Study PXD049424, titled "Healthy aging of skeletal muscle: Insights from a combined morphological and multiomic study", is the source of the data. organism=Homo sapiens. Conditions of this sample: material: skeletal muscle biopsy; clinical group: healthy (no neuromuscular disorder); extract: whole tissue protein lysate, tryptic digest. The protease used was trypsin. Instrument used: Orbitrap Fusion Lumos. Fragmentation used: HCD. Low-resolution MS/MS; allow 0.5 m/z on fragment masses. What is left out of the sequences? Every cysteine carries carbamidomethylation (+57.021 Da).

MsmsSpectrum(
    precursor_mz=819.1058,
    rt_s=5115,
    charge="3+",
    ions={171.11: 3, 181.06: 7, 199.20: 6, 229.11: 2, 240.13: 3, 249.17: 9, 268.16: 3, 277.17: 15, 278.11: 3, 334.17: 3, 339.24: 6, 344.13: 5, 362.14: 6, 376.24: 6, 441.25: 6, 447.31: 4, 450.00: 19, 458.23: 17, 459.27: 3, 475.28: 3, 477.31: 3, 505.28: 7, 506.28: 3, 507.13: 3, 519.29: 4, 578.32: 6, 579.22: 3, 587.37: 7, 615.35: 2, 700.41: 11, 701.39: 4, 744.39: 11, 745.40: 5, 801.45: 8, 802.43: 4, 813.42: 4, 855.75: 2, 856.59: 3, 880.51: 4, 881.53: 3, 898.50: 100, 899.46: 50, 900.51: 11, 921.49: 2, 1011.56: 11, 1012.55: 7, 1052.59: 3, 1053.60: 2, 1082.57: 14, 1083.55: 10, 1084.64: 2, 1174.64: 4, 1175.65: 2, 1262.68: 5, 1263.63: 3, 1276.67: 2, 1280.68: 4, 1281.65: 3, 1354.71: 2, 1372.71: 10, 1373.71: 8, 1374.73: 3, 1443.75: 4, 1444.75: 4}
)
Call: no peptide assigned
Measured neutral mass: 2454.296 Da